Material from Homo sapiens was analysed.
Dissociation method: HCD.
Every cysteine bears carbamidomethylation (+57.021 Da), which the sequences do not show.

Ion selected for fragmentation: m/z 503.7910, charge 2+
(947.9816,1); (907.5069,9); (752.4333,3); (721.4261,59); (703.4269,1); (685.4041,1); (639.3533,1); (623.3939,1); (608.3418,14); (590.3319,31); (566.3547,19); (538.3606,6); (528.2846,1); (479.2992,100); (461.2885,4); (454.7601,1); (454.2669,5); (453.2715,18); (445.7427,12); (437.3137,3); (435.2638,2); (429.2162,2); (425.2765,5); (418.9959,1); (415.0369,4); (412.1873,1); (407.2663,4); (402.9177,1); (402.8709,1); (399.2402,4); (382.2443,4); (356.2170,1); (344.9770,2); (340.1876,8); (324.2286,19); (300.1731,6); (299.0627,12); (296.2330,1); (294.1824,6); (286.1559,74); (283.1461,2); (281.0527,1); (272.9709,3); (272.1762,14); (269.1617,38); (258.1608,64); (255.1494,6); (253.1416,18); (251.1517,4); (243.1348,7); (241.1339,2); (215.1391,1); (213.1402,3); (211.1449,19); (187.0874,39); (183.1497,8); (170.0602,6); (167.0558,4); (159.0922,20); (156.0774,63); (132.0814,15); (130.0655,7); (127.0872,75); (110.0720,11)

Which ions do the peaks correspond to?
156.08: y1; 269.16: y2; 382.24: y3; 479.30: y4; 608.34: y5; 721.43: y6; 907.51: y7; 286.16: b2; 399.24: b3; 528.28: b4; 251.15: y2-H2O; 461.29: y4-H2O; 590.33: y5-H2O; 258.16: a2; 183.15: PL-CO internal; 211.14: PL internal; 215.14: LE-CO internal; 243.13: LE internal; 272.18: WL-CO internal; 300.17: WL internal; 324.23: PLL internal; 340.19: LEP internal; 429.22: WLE internal; 453.27: LEPL internal; 110.07: Imm-H; 159.09: Imm-W

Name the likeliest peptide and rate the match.
VWLEPLLH (confidence 0.99)

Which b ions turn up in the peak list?
b2, b3 and b4.